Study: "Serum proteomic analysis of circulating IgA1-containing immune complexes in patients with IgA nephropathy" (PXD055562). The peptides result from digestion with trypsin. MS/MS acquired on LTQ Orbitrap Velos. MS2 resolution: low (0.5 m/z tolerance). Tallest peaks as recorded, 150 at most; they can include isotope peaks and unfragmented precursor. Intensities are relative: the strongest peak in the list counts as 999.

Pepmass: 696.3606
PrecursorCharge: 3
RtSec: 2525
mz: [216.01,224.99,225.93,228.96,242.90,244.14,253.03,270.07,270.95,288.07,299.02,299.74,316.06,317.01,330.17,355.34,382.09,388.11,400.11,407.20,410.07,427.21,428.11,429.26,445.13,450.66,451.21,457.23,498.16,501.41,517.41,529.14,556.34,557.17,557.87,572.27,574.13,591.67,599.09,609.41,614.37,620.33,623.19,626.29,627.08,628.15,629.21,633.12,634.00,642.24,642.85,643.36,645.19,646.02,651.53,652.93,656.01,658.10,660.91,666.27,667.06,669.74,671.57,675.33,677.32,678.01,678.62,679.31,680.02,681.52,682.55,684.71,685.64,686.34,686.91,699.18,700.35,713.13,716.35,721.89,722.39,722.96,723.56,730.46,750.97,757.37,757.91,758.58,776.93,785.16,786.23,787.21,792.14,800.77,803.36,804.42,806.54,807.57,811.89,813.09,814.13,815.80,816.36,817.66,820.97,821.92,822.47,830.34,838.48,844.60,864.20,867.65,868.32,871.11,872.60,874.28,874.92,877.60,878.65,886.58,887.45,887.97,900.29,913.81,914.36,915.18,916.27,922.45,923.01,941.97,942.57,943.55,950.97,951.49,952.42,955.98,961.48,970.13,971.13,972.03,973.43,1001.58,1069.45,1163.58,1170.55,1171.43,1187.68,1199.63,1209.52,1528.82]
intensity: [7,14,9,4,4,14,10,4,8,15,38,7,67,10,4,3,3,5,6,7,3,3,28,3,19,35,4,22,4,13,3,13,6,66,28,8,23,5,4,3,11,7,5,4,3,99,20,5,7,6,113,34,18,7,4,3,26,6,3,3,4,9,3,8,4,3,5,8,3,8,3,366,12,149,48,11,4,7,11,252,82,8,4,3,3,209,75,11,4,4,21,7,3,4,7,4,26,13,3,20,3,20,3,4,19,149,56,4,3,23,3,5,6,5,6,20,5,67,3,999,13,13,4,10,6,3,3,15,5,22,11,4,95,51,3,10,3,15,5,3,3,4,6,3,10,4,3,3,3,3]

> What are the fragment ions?
457.23  y4
450.66  y8++
557.87  y10++
642.85  y12++
686.34  y13++
721.89  y14++
757.37  y15++
821.92  y16++
886.58  y17++
950.97  y18++
316.06  b2
574.13  b4
815.80  b15++
813.09  y16-H2O++
877.60  y17-H2O++
941.97  y18-H2O++

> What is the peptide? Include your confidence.
* WEEEAASGLLTSLKDNVPK, almost certain, 99%

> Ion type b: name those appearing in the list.
b2, b4 and b15.

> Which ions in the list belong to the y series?
y4, y8, y10, y12, y13, y14, y15, y16, y17 and y18.

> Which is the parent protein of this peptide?
Apolipoprotein B-100 (APOB, P04114), residues 4058 to 4076.